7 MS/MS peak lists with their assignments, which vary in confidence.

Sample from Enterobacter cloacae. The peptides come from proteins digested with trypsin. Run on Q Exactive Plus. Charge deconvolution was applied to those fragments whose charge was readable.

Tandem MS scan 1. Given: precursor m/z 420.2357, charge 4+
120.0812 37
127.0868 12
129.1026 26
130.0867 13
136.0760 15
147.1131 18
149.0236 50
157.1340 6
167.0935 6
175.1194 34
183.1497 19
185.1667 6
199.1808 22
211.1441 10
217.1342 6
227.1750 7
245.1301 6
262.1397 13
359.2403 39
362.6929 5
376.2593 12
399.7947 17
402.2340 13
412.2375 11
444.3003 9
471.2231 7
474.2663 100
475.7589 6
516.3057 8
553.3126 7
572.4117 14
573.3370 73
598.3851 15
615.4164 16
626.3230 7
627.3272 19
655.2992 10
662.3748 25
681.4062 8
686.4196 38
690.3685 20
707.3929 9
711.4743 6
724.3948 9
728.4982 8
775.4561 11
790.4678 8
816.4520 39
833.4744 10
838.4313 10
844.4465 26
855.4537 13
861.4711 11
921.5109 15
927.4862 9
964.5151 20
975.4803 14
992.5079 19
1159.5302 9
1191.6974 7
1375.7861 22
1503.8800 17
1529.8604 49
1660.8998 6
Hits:
  MK(carb)ERPIGHLVDALR: favoured
  (carb)-MKERPIGHLVDALR: outside chance
From protein: 3-phosphoshikimate 1-carboxyvinyltransferase (aroA, A0AAW6S159)
Protein's organism: Enterobacter cloacae
Observed mass: 1676.914 Da
Assigned peaks (best match):
y1: 175.1194
y3: 359.2403
y7^2: 412.2375
y4: 474.2663
y13^3: 516.3057
y5: 573.3370
y6: 686.4196
b7-NH3: 838.4313
b7: 855.4537
a8: 964.5151
b8-NH3: 975.4803
b8: 992.5079
y12: 1375.7861
y13-NH3: 1529.8604

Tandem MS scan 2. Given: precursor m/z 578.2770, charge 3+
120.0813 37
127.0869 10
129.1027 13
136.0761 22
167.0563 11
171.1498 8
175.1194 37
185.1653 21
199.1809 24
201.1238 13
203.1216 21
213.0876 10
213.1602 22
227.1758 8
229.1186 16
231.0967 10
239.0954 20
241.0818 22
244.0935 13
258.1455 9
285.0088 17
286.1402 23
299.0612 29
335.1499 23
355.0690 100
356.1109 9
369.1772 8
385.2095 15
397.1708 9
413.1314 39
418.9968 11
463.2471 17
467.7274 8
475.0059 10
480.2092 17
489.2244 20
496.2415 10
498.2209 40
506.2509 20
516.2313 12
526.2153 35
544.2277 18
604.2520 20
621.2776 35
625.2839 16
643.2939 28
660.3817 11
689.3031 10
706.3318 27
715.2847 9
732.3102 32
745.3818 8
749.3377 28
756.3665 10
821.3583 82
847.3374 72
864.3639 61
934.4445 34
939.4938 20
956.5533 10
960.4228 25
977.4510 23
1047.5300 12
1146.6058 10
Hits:
  EEDGIVLIDQDK(carb)C(cam)R: probable
Modifications: carbamylation on K12 and carbamidomethylation on C13
Elemental formula: C70H117N21O28S
Observed mass: 1731.809 Da
Residues whose order the peaks leave open: E1-I5
Assigned peaks:
y1: 175.1194
int(IV-CO): 185.1653
int(LI-CO): 199.1809
int(ID-CO): 201.1238
int(IV): 213.1602
int(LI): 227.1758
int(ID): 229.1186
a2: 231.0967
b2-H2O: 241.0818
int(DQ): 244.0935
int(DGI): 286.1402
y2: 335.1499
b3-H2O: 356.1109
int(DGIV): 385.2095
b4-H2O: 413.1314
y7^2: 489.2244
y3: 506.2509
a5: 516.2313
b5-H2O: 526.2153
b5: 544.2277
y4-NH3: 604.2520
y4: 621.2776
b6-H2O: 625.2839
b6: 643.2939
y5-NH3: 732.3102
y5: 749.3377
y6-NH3: 847.3374
y6: 864.3639
y7-NH3: 960.4228
y7: 977.4510

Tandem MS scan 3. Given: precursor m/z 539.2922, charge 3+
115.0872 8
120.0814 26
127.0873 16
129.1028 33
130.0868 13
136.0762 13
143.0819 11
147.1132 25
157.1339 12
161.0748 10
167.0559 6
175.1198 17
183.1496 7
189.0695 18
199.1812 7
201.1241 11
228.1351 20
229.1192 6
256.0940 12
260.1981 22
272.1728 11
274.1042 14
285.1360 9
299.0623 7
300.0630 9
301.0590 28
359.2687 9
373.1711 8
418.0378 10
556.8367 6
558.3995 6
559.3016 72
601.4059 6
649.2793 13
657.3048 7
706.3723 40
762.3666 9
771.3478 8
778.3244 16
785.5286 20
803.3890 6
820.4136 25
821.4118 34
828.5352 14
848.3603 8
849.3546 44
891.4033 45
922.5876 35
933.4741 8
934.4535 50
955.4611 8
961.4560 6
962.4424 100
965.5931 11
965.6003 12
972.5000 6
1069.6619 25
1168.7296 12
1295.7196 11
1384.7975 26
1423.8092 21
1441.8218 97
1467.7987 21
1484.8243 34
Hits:
  MGSEVFHNLAK(carb)VLK: favoured
Observed mass: 1614.855 Da
Assigned peaks:
imm(F): 120.0814
y1-H2O: 129.1028
y1-NH3: 130.0868
y1: 147.1132
a2: 161.0748
b2: 189.0695
y2: 260.1981
y3: 359.2687
y9^2: 556.8367
y5: 601.4059
y7: 828.5352
y8: 965.5931
y13-NH3: 1467.7987
y13: 1484.8243

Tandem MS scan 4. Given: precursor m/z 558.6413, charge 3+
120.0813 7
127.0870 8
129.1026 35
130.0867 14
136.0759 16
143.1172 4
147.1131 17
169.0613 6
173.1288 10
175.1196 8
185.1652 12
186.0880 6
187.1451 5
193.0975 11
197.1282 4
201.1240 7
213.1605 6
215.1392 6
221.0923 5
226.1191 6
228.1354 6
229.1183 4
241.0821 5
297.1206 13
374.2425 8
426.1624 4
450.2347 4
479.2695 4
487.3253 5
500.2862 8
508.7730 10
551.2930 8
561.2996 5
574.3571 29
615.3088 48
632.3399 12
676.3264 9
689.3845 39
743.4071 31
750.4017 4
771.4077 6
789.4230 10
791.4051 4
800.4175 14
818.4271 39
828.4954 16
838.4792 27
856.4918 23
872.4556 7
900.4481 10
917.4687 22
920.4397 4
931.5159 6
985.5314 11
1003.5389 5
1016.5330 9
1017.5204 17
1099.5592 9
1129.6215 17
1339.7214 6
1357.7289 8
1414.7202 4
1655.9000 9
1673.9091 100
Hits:
  TRELDKLEN(deam)SLGGIK: secure
Modifications: deamidation on N9
Elemental formula: C71H124N20O26
From protein: Small ribosomal subunit protein uS2 (rpsB, A0A176X538)
Protein's organism: Enterobacter cloacae
Observed mass: 1672.902 Da
Residues whose order the peaks leave open: T1-L4
Assigned peaks:
y1-H2O: 129.1026
y1-NH3: 130.0867
y1: 147.1131
int(LGG): 228.1354
y4: 374.2425
y5: 487.3253
b4: 500.2862
y6: 574.3571
b5: 615.3088
y7: 689.3845
b6: 743.4071
y8-H2O: 800.4175
y8: 818.4271
a7: 828.4954
b7-H2O: 838.4792
b7: 856.4918
y9: 931.5159
b8: 985.5314
b13: 1414.7202
parent: 1673.9091

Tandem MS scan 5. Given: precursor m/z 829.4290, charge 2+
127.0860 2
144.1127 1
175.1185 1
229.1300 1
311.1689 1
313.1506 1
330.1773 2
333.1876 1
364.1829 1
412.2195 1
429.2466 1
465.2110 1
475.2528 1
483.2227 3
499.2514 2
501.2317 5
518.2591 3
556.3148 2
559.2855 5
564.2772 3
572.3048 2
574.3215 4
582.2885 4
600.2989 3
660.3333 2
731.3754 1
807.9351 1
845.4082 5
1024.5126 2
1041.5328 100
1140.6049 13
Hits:
  TSTGK(carb)VPVNATPESAR: favoured
  (carb)-TSTGKVPVNATPESAR: outside chance
Observed mass: 1656.843 Da
Assigned peaks (best match):
y1: 175.1185
y2-NH3: 229.1300
int(TGK(carb)): 330.1773
y3: 333.1876
int(TGK(carb)V): 429.2466
b5-NH3: 501.2317
b5: 518.2591
y5: 559.2855
b6-NH3: 600.2989
y6: 660.3333
y7: 731.3754
y8: 845.4082
y10-NH3: 1024.5126
y10: 1041.5328
y11: 1140.6049

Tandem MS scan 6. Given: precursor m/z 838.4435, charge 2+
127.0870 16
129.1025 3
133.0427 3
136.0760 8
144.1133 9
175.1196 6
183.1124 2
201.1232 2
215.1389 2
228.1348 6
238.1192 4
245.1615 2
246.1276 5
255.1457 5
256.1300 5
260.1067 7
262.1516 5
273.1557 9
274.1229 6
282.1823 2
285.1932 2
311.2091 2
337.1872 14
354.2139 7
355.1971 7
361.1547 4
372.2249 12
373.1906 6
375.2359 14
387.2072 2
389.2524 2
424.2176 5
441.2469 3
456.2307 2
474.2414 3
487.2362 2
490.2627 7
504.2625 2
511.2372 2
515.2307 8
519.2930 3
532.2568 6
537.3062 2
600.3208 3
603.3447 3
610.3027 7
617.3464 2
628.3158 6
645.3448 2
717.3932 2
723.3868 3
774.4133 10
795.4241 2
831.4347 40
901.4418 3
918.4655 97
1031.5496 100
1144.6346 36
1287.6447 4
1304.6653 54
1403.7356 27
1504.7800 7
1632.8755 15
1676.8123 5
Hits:
  K(carb)TVC(cam)IISGGNIDLSR: favoured
  (carb)-KTVC(cam)IISGGNIDLSR: outside chance
Observed mass: 1674.872 Da
Assigned peaks (best match):
imm(C(cam)): 133.0427
a1: 144.1133
y1: 175.1196
int(TV-H2O): 183.1124
int(TV): 201.1232
int(NI): 228.1348
a2: 245.1615
int(C(cam)I-CO): 246.1276
b2-H2O: 255.1457
b2-NH3: 256.1300
int(VC(cam)): 260.1067
y2: 262.1516
b2: 273.1557
int(C(cam)I): 274.1229
b3-H2O: 354.2139
b3-NH3: 355.1971
int(TVC(cam)): 361.1547
b3: 372.2249
int(VC(cam)I): 373.1906
y3: 375.2359
int(C(cam)II): 387.2072
int(TVC(cam)I): 474.2414
y4: 490.2627
a4: 504.2625
b4-NH3: 515.2307
b4: 532.2568
y5: 603.3447
a5: 617.3464
b5-NH3: 628.3158
b5: 645.3448
y6: 717.3932
y7: 774.4133
y8: 831.4347
y9-NH3: 901.4418
y9: 918.4655
y10: 1031.5496
y11: 1144.6346
y12-NH3: 1287.6447
y12: 1304.6653
y13: 1403.7356
y14: 1504.7800

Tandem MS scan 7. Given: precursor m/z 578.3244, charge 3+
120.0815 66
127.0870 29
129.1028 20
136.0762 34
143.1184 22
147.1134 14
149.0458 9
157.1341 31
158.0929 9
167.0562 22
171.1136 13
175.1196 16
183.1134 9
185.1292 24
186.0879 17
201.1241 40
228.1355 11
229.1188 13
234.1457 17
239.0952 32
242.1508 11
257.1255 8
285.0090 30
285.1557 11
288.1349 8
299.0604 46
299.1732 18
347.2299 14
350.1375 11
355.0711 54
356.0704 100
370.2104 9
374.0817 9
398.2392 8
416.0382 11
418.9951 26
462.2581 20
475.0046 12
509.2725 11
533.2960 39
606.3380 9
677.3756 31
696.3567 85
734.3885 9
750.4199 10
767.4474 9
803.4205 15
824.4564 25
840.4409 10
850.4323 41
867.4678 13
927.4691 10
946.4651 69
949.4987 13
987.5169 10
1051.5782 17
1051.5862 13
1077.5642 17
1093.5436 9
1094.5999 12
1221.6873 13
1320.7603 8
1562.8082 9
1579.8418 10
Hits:
  LANAVGIGAVK(carb)YADLSK: probable
Modifications: carbamylation on K11
Elemental formula: C77H129N21O24
From protein: Arginine--tRNA ligase (argS, A0ABD0BUD5)
Protein's organism: Enterobacter cloacae
Observed mass: 1731.951 Da
Residues whose order the peaks leave open: L1-A2, V5-I7, G8-A9
Assigned peaks:
y1-H2O: 129.1028
imm(Y): 136.0762
y1: 147.1134
a2: 157.1341
b2: 185.1292
int(AVG): 228.1355
y2: 234.1457
int(IGA): 242.1508
int(ANA): 257.1255
int(NAV): 285.1557
b3: 299.1732
y3: 347.2299
int(YAD): 350.1375
b4: 370.2104
y4: 462.2581
b6-NH3: 509.2725
y5: 533.2960
y6: 696.3567
b15^2: 750.4199
b9: 767.4474
y7-NH3: 850.4323
y7: 867.4678
y8-NH3: 949.4987
y10-NH3: 1077.5642
y10: 1094.5999